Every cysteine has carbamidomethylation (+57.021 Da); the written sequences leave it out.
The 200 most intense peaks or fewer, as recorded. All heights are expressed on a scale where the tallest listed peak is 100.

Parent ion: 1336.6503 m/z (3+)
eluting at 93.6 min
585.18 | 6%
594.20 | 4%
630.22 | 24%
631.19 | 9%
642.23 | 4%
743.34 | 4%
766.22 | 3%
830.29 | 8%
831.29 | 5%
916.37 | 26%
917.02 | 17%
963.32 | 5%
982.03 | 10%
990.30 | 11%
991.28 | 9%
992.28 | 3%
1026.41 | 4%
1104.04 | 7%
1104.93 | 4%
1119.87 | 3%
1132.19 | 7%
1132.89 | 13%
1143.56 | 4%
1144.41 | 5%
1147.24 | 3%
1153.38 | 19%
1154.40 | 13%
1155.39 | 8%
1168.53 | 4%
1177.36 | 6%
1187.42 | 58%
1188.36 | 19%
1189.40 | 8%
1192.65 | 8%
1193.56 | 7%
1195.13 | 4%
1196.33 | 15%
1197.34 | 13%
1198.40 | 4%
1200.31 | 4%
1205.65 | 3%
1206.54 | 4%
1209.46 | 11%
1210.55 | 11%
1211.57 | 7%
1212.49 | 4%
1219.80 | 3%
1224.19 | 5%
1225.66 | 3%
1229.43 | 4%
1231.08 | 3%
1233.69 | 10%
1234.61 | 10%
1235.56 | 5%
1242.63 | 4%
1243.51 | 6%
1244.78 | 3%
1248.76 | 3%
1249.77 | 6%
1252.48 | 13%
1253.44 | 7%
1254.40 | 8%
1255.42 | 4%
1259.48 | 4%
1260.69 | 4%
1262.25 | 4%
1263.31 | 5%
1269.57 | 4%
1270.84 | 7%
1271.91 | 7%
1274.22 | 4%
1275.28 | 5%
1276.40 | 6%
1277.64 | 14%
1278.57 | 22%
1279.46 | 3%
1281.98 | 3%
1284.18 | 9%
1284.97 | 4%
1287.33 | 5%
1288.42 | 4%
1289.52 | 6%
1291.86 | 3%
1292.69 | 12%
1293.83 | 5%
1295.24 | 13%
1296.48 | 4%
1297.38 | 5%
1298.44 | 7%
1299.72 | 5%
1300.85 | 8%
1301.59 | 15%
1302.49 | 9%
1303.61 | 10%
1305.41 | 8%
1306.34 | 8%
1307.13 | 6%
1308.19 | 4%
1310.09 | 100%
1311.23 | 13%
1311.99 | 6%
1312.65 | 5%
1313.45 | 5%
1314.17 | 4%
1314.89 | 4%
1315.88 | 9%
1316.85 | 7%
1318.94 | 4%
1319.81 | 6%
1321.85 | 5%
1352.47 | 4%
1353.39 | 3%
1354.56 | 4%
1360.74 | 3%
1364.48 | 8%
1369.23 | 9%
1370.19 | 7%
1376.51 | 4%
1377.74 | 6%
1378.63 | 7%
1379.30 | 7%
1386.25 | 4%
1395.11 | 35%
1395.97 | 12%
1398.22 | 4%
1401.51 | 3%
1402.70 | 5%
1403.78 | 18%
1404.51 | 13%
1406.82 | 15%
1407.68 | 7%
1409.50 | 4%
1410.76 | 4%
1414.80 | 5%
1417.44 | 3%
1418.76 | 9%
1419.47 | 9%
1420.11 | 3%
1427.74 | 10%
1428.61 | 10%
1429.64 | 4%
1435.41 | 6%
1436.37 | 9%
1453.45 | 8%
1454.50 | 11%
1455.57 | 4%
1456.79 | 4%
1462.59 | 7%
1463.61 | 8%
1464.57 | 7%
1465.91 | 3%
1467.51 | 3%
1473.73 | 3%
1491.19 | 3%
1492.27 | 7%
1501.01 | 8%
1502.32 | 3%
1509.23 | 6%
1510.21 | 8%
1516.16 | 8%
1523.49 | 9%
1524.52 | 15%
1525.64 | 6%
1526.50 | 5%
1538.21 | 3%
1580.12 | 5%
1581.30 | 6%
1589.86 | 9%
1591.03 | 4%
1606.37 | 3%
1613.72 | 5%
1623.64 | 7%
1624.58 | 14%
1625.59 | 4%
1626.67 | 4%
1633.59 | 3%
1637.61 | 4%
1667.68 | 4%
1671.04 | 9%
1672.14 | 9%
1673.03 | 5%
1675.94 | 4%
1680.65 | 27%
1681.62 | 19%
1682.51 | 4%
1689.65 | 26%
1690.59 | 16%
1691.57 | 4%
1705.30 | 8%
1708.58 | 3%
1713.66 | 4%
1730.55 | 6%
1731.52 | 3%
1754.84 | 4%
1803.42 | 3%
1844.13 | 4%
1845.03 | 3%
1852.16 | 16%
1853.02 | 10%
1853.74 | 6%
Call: HEWITTEEGIGTVGISNFAQEALGDVVYCSLPEVGTK at M+1
Estimated probability: 55%
Other contenders: HEWITTEEGIGTVGISN(+0.98)FAQEALGDVVYCSLPEVGTK (10%); HEWITTEEGIGTVGISNFAQ(+0.98)EALGDVVYCSLPEVGTK (5%); another sequence or form (30%)
What each peak is, taking the likeliest candidate:
630.22 → y6
631.19 → y6 M+1
743.34 → y7
830.29 → y8
831.29 → y8 M+1
990.30 → y9
1026.41 → b8
1153.38 → y10
1154.40 → y10 M+1
1196.33 → b10
1197.34 → b10 M+1
1233.69 → b23-H2O++
1252.48 → y11
1277.64 → y24++
1354.56 → b12
1418.76 → b27-H2O++
1427.74 → b27++
1453.45 → b13
1523.49 → y14
1671.04 → y32++
1689.65 → b31++ or y16-H2O
1852.16 → b34++

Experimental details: Conditions of this sample: material: liver. Proteolysis was carried out with trypsin. Fragmentation technique: CID. MS2 resolution: low (0.5 m/z tolerance).